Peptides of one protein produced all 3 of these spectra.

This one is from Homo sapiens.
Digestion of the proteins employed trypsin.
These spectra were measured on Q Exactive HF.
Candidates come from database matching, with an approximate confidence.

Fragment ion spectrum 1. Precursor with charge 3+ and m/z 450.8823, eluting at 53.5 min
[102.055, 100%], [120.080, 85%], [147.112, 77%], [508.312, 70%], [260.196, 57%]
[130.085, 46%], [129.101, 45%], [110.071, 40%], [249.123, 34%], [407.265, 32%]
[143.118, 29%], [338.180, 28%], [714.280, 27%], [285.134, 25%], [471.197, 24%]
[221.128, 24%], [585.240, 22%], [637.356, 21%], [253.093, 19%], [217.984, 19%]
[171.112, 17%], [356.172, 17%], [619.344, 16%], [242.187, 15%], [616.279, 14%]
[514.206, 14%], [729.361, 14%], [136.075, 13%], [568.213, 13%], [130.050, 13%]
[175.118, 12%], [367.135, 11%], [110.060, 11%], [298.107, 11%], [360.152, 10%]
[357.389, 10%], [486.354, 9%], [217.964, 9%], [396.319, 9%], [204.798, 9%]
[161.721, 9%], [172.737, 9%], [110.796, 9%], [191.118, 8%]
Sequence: AFHDNEETFLK
Reliability: very strong
Annotation:
* 102.055 = imm(E)
* 120.080 = imm(F)
* 147.112 = y1+
* 508.312 = y4+
* 260.196 = y2+
* 130.085 = y1-NH3+
* 129.101 = y1-H2O+
* 110.071 = imm(H)
* 249.123 = internal TF
* 407.265 = y3+
* 714.280 = b6+
* 285.134 = internal FH
* 471.197 = b4+
* 221.128 = internal TF-CO
* 585.240 = b5+
* 637.356 = y5+
* 253.093 = internal HD
* 356.172 = b3+
* 619.344 = y5-H2O+
* 242.187 = y2-H2O+
* 514.206 = internal FHDN
* 568.213 = b5-NH3+
* 367.135 = internal HDN
* 191.118 = a2+

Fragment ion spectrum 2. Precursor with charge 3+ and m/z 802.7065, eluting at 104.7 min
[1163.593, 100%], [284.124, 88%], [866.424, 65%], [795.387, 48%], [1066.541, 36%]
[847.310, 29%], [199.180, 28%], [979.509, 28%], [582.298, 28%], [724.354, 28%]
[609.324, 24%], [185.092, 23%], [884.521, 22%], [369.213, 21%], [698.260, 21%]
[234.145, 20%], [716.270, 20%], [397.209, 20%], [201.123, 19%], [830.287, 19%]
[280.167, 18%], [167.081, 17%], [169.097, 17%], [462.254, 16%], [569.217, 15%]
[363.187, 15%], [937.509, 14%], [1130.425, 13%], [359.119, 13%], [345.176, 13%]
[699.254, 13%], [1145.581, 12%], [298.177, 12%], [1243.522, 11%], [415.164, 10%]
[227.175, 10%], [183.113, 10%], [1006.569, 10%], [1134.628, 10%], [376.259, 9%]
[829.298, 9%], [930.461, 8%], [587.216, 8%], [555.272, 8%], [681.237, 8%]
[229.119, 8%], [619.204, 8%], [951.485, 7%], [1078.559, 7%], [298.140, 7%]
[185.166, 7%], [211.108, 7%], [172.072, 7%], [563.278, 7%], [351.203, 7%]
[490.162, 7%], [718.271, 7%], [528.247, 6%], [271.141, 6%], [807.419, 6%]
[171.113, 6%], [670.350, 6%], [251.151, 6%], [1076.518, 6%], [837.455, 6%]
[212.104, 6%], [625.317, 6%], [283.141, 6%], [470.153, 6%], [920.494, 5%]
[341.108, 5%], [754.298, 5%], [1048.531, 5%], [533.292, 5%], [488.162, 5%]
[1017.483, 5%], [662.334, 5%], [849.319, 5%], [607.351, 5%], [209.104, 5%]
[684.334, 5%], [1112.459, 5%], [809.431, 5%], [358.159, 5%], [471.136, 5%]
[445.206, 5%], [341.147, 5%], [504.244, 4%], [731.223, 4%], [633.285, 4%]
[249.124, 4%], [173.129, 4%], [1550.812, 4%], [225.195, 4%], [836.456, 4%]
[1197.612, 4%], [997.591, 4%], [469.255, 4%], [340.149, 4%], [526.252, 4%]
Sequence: EVENDEMPADLPSLAADFVESK
Reliability: very strong
Annotation:
* 1163.593 = y11+
* 284.124 = internal PAD
* 866.424 = y8+
* 795.387 = y7+
* 1066.541 = y10+
* 847.310 = b7+
* 979.509 = y9+
* 582.298 = y11++
* 724.354 = y6+
* 609.324 = y5+
* 185.092 = internal PS
* 369.213 = internal PSLA
* 698.260 = b6-H2O+
* 234.145 = y2+
* 716.270 = b6+
* 397.209 = internal PADL
* 201.123 = a2+
* 830.287 = b7-NH3+
* 280.167 = internal LPS-H2O
* 167.081 = internal PS-H2O
* 169.097 = internal PA
* 462.254 = y4+
* 569.217 = b5-H2O+
* 363.187 = y3+
* 1130.425 = b10+
* 359.119 = internal END
* 345.176 = y3-H2O+
* 699.254 = b6-NH3+
* 1145.581 = y11-H2O+
* 298.177 = internal LPS
* 1243.522 = b11+
* 415.164 = internal MPAD
* 829.298 = b7-H2O+
* 229.119 = b2+
* 211.108 = b2-H2O+
* 490.162 = internal NDEM
* 341.108 = internal END-H2O
* 1048.531 = y10-H2O+
* 488.162 = internal ENDE
* 358.159 = b3+
* 340.149 = b3-H2O+

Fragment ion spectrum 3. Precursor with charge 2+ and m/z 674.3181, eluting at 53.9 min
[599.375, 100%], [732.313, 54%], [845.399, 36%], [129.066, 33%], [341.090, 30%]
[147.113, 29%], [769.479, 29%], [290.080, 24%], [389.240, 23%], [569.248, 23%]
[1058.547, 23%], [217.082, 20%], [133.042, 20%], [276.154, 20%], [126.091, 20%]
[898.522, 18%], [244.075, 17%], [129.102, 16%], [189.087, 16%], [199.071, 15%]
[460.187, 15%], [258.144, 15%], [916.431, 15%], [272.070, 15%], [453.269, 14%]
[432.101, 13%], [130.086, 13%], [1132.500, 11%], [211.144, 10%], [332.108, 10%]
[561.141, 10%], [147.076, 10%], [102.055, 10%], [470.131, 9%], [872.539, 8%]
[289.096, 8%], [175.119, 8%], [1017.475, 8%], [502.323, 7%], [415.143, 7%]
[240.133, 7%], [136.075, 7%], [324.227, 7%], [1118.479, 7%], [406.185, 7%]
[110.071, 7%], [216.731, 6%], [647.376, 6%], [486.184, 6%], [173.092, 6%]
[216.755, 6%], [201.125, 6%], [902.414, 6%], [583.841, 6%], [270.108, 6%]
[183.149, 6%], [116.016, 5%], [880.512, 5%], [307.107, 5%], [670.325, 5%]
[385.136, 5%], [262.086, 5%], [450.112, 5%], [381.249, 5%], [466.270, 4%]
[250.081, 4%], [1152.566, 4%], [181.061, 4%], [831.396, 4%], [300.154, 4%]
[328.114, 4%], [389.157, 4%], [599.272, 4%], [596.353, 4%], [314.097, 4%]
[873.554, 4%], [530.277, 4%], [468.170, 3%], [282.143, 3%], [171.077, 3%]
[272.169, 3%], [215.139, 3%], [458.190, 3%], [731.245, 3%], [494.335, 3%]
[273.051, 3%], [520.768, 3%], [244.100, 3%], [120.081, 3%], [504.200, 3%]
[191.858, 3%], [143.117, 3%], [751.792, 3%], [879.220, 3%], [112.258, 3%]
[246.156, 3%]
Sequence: EC(+57.02)C(+57.02)EK(+42.01)PLLEK
Reliability: strong
Annotation:
* 599.375 = y5+
* 147.113 = y1+
* 769.479 = y6+
* 290.080 = b2+
* 389.240 = y3+
* 1058.547 = y8+
* 133.042 = imm(C(cam))
* 276.154 = y2+
* 126.091 = imm(K(ac)-NH3)
* 898.522 = y7+
* 129.102 = y1-H2O+
* 460.187 = internal C(+57.02)EK(+42.01)
* 258.144 = y2-H2O+
* 272.070 = b2-H2O+
* 453.269 = internal PLLE
* 432.101 = b3-H2O+
* 130.086 = y1-NH3+
* 561.141 = b4-H2O+
* 102.055 = a1+
* 502.323 = y4+
* 415.143 = b6-NH3++
* 324.227 = internal PLL
* 880.512 = y7-H2O+
* 262.086 = a2+
* 450.112 = b3+
* 381.249 = internal K(+42.01)PL
* 731.245 = b5-H2O+
* 494.335 = internal K(+42.01)PLL
* 143.117 = imm(K(ac))

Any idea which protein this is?
Albumin (ALB, P02768).

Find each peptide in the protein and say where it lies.
AFHDNEETFLK (150-160), ECCEKPLLEK (301-310), EVENDEMPADLPSLAADFVESK (316-337).

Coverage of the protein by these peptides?
43 of 609 residues; coverage 7%.